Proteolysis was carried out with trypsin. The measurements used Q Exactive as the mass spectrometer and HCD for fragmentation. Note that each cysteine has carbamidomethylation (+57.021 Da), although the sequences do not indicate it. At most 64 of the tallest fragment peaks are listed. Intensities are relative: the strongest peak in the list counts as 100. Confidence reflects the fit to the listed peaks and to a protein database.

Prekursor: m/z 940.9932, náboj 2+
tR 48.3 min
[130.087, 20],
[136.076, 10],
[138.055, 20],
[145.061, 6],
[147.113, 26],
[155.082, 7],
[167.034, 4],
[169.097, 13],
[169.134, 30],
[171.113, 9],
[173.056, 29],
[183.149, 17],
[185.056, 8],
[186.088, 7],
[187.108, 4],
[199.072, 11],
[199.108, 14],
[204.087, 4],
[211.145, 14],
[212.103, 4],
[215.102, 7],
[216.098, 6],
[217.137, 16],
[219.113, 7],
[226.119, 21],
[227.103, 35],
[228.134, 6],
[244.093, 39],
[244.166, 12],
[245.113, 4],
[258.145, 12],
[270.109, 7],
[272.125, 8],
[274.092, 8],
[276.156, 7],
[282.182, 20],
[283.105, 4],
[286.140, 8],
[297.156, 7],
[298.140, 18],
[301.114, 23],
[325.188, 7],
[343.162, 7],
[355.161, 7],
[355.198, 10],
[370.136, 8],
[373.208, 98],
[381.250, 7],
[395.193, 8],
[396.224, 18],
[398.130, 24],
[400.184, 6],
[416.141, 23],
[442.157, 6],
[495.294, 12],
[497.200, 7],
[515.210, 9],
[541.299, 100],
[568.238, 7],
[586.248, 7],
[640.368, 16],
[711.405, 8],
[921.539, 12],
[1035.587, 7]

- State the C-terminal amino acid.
  Lysine, symbol K.

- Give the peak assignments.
  147.113 = y1 +K, 276.156 = y2 +E, 373.208 = y3 +P, 541.299 = y5 +PA, 640.368 = y6 +V, 711.405 = y7 +A, 921.539 = y9 +PL, 1035.587 = y10 +N, 173.056 = b2 +DG, 244.093 = b3 +A, 301.114 = b4 +G, 416.141 = b5 +D, 515.210 = b6 +V, 586.248 = b7 +A, 130.087 = y1-NH3, 258.145 = y2-H2O, 355.198 = y3-H2O, 283.105 = b4-H2O, 398.130 = b5-H2O, 497.200 = b6-H2O, 568.238 = b7-H2O, 145.061 = a2, 216.098 = a3, 169.097 = int(PA), 171.113 = int(VA), 183.149 = int(PL-CO), 186.088 = int(GAG), 187.108 = int(DV-CO), 199.108 = int(PE-CO), 211.145 = int(PL), 212.103 = int(NP), 215.102 = int(DV), 219.113 = int(AF), 227.103 = int(PE), 228.134 = int(IN), 272.125 = int(GDV), 282.182 = int(PLA), 286.140 = int(DVA), 298.140 = int(APE), 325.188 = int(INP), 343.162 = int(AGDV), 381.250 = int(PLAV), 395.193 = int(PAPE), 396.224 = int(NPLA)

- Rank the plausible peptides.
  DGAGDVAFINPLAVPAPEK
Probability: 99%

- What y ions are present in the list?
  y1, y2, y3, y5, y6, y7, y9 and y10.

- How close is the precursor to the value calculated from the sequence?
  From the calculated m/z, 940.9913, an error of +2.1 ppm follows.